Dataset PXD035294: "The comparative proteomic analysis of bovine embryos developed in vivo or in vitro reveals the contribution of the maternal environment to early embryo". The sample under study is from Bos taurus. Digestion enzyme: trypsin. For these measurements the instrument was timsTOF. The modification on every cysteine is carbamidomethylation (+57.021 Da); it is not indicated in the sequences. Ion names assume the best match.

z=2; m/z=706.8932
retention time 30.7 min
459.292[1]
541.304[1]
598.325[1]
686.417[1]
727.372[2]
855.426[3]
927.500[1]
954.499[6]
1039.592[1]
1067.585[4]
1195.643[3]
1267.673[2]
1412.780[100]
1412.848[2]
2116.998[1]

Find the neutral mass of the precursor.
M = (m/z − 1.00728) × 2 = 1411.772 Da.

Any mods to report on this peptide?
No modifications to list.

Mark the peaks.
ion	m/z
y4	459.292
b5	541.304
b6	598.325
y7	686.417
b7	727.372
b9	855.426
b10	954.499
a11	1039.592
b11	1067.585
b12	1195.643
precursor	1412.780

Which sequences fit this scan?
#1 AARIEGEGAVLQAK, 0.99

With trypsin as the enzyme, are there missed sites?
The sequence shows 1: after R3.